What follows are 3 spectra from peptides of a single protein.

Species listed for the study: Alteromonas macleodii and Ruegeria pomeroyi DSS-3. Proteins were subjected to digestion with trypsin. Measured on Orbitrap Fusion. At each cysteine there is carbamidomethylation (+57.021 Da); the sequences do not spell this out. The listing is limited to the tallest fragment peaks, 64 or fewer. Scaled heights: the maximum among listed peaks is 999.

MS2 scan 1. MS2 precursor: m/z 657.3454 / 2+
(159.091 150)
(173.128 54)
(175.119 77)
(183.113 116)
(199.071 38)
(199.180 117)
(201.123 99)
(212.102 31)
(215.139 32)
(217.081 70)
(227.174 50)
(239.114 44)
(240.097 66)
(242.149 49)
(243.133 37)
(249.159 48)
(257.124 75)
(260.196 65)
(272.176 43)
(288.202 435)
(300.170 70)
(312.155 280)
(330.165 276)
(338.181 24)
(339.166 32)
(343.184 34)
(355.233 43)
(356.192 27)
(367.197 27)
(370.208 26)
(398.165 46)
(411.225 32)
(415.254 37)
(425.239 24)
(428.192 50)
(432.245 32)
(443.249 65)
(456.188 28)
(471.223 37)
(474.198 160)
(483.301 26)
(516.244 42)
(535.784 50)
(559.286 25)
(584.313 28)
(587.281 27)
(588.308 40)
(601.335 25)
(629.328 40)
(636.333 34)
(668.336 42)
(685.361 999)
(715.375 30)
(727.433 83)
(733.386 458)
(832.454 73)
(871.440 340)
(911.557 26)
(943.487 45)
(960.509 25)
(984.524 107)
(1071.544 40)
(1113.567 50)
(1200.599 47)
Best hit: LSELWPNADLR
Conf.: 99%
Fragment ions:
159.091 immonium W
173.128 a2
175.119 y1
183.113 b2-H2O
199.071 internal-SE-H2O
201.123 b2
212.102 internal-PN
215.139 internal-EL-CO
217.081 internal-SE
243.133 internal-EL
272.176 internal-LW-CO
288.202 y2
300.170 internal-LW
312.155 b3-H2O
330.165 b3
343.184 y6++
398.165 internal-PNAD
415.254 a4
425.239 b4-H2O
443.249 b4
516.244 internal-SELW
588.308 y5
601.335 a5
629.328 b5
668.336 y6-NH3
685.361 y6
871.440 y7
984.524 y8
1113.567 y9
1200.599 y10
Probable second peptide in the scan: LLQQVPGFGDIK/2 at m/z 657.87, with b2 227.174, y2 260.196, b3 355.233, y4 432.245, y6 636.333, y7 733.386, y8 832.454, y9 960.509

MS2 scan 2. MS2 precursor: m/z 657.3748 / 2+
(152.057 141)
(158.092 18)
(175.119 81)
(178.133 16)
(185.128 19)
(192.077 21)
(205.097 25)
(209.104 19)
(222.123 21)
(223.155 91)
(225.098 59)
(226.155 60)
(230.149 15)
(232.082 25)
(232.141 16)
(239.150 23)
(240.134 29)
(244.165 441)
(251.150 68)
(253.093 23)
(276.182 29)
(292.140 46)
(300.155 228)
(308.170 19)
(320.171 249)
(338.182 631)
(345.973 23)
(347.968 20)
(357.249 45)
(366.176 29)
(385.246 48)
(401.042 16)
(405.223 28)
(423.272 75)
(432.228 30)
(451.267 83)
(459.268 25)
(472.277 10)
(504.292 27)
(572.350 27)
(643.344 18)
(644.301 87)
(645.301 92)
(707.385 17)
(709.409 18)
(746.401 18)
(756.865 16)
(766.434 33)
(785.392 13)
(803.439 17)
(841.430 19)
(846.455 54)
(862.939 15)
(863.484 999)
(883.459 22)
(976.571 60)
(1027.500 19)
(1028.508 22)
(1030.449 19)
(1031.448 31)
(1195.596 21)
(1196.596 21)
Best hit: ISHIPGHIVQGR
Conf.: 99%
Fragment ions:
158.092 y1-NH3
175.119 y1
223.155 internal-HI-CO
225.098 internal-SH
232.141 y2
251.150 internal-HI
292.140 internal-PGH
308.170 internal-GHI
320.171 b3-H2O
338.182 b3
405.223 internal-HIPG
423.272 a4
451.267 b4
459.268 y4
504.292 internal-PGHIV
572.350 y5
709.409 y6
766.434 y7
846.455 y8-NH3
863.484 y8
976.571 y9

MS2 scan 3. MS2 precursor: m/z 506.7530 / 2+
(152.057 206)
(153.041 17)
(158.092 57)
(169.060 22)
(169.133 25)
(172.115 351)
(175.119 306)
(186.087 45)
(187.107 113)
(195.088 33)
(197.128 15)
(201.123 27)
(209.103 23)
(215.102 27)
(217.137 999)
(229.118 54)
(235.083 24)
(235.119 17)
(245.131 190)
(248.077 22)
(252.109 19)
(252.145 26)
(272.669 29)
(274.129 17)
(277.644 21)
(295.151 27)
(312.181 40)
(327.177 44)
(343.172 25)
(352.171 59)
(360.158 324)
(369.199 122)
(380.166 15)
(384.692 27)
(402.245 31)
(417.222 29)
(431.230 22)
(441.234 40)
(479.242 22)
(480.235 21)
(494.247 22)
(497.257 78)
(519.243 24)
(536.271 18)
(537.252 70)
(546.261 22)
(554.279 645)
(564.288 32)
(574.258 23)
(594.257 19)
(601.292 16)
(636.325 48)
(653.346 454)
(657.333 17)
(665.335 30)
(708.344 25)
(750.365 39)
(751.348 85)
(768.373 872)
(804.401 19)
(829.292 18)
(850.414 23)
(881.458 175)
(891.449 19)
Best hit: MLDVGQGHR
Conf.: 99%
Fragment ions:
158.092 y1-NH3
175.119 y1
186.087 internal-GQ
187.107 internal-DV-CO
195.088 internal-GH
201.123 internal-LD-CO
215.102 internal-DV
217.137 a2
229.118 internal-LD
245.131 b2
277.644 y5++
295.151 y2-NH3
312.181 y2
327.177 y6++
352.171 y3-NH3
360.158 b3
369.199 y3
380.166 internal-GQGH
384.692 y7++
441.234 y8++
480.235 y4-NH3
497.257 y4
537.252 y5-NH3
554.279 y5
636.325 y6-NH3
653.346 y6
750.365 y7-H2O
751.348 y7-NH3
768.373 y7
881.458 y8

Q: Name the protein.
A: Proline iminopeptidase (pip, Q5LWK9, Ruegeria pomeroyi).

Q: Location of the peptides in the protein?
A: MLDVGQGHR (15-23), ISHIPGHIVQGR (251-262), LSELWPNADLR (275-285).

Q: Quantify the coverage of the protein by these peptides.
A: Together they cover 32 out of 316 residues (10%).